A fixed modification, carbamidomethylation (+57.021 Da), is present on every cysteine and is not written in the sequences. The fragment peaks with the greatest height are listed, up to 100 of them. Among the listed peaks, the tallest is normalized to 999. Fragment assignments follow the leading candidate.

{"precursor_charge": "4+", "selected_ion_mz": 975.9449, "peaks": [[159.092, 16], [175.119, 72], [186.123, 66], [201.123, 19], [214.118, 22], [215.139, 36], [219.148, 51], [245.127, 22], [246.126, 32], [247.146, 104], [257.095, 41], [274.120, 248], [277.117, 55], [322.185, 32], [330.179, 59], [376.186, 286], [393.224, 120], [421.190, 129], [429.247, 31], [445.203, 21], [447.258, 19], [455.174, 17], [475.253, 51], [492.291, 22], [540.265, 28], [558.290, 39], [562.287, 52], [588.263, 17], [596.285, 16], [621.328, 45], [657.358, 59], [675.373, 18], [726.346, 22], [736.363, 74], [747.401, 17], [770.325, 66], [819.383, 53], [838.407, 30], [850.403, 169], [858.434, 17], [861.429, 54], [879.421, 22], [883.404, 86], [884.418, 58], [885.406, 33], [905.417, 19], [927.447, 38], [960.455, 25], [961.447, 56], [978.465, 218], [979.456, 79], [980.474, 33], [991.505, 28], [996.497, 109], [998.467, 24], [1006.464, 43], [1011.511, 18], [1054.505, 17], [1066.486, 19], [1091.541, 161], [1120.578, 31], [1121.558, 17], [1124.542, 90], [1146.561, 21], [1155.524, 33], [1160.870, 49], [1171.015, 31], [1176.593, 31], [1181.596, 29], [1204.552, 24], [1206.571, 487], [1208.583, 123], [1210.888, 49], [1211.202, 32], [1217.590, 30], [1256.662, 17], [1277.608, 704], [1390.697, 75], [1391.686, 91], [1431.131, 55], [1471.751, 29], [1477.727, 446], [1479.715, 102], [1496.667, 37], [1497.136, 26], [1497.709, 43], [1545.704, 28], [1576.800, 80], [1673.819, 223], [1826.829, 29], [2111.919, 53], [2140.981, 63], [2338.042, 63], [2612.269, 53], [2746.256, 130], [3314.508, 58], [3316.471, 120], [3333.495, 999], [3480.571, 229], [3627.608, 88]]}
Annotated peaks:
m/z 175.119: y1
m/z 201.123: internal TV
m/z 219.148: internal FV-CO
m/z 245.127: internal FP
m/z 246.126: a2
m/z 247.146: internal FV
m/z 274.120: b2
m/z 376.186: internal FVE
m/z 421.190: b3
m/z 455.174: internal CFF
m/z 588.263: internal PFVEN[+0.9840]
m/z 770.325: y6
m/z 883.404: y7
m/z 978.465: y8-H2O
m/z 979.456: y8-NH3
m/z 980.474: y17-NH3++
m/z 996.497: y8
m/z 1124.542: y9
m/z 1155.524: b9
m/z 1160.870: y31+++
m/z 1206.571: y10-NH3
m/z 1431.131: y26++
m/z 1479.715: y13-NH3
m/z 2746.256: y25
m/z 3316.471: y30-NH3
m/z 3333.495: y30
m/z 3480.571: y31
m/z 3627.608: y32
Match: LCFFPFVEN[+0.9840]GHSESSGQTHLEGDTVQIICNTGYR (65%) or another sequence or form (35%)
Neutral mass: 3899.750 Da

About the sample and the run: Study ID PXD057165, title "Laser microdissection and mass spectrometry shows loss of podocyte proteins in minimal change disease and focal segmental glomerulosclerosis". The sample was obtained from Homo sapiens. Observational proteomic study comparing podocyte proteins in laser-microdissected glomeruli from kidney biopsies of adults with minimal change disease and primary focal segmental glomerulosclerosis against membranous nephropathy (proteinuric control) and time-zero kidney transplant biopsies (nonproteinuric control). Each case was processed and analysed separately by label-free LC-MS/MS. Sample details: material: kidney glomeruli (laser-microdissected, FFPE biopsy); clinical group: membranous nephropathy. Protease: trypsin. Which instrument? Q Exactive.